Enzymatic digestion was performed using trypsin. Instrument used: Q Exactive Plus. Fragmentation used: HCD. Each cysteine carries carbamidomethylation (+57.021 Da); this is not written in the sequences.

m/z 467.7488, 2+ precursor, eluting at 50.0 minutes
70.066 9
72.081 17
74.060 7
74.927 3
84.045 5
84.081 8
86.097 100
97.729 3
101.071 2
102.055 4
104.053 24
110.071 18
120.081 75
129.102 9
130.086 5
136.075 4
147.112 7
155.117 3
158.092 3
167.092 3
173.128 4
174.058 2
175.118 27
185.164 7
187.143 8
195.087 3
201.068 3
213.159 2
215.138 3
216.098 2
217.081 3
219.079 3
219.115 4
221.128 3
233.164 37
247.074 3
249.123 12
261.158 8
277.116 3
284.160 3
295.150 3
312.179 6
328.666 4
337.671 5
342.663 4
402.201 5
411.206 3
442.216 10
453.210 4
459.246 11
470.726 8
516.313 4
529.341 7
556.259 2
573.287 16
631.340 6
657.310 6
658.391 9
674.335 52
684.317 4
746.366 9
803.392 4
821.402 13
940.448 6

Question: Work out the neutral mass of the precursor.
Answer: Using (m/z − 1.00728) × 2, the mass is 933.483 Da.

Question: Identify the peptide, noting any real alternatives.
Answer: LFTNFHR
Assignment confidence: near certain
Also possible: none

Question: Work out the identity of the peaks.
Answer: 74.060 Imm-T, 86.097 Imm-L/I, 110.071 Imm-H, 120.081 Imm-F, 158.092 y1-NH3, 175.118 y1, 216.098 int(TN), 221.128 int(FT-CO), 233.164 a2, 249.123 int(FT), 261.158 b2, 295.150 y2-NH3, 312.179 y2, 328.666 y5-H2O^2, 337.671 y5^2, 402.201 y6-H2O^2, 411.206 y6^2, 442.216 y3-NH3, 459.246 y3, 556.259 y4-NH3, 573.287 y4, 657.310 y5-NH3, 674.335 y5, 803.392 y6-H2O, 821.402 y6

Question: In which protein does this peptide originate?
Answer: Phosphatidylinositol transfer protein alpha isoform (Pitpna, P53810), residues 221 to 227.

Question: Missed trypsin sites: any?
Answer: There are none.

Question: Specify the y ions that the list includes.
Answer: y1, y2, y3, y4, y5 and y6.